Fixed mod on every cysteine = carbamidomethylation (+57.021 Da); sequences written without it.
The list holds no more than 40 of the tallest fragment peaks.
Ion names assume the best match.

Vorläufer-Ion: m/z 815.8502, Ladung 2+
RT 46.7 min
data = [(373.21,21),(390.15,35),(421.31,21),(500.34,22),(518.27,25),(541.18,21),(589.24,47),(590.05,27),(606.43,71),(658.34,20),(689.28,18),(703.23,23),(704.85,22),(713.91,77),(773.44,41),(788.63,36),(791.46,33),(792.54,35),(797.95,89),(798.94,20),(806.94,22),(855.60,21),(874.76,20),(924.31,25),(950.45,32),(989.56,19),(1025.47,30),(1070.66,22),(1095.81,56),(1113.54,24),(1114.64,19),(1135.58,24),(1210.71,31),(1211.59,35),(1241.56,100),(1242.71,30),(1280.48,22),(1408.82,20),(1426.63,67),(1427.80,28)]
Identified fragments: y_3 +GQW (390.15), y_4 +Q (518.27), y_7 +DQY (924.31), y_8 +T (1025.47), y_10 +GQ (1210.71), b_3 +YWA (421.31), b_5 +GQ (606.43), b_8 +TDQ (950.45), b_9 +Y (1113.54), b_10 +Q (1241.56), b_12 +GQ (1426.63), y_3-NH3 (373.21), y_4-H2O (500.34), y_9-H2O (1135.58), b_5-NH3 (589.24), b_6-H2O (689.28), b_11-H2O (1280.48), p-H2O^2 (806.94), b_9 iso1 (1114.64), b_10 iso1 (1242.71), b_12 iso1 (1427.80)
Match: YWAGQTDQYQGQW - confident, 99%
Modifications: none; Calculated mass: 1629.6848 Da; Mass error: +0.6 ppm; Species: Acanthamoeba castellanii; Precursor neutral mass: 1629.686 Da; Peptide ends: one end was not made by the enzyme; Stretches of unproven order: Y1-A3, G4-Q5, D7-Q8, G11-Q12

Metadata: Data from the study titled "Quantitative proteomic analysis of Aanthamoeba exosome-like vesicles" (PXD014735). Sample origin: Acanthamoeba castellanii. The sample: strain: ATCC 30010; material: extracellular vesicles from culture supernatant; medium: PYG medium (proteose peptone yeast extract glucose); extract: exosome-like vesicle protein, trypsin digest, desalted. Protease: trypsin. Instrument: LTQ Orbitrap, CID. MS2 resolution: low (0.5 m/z tolerance).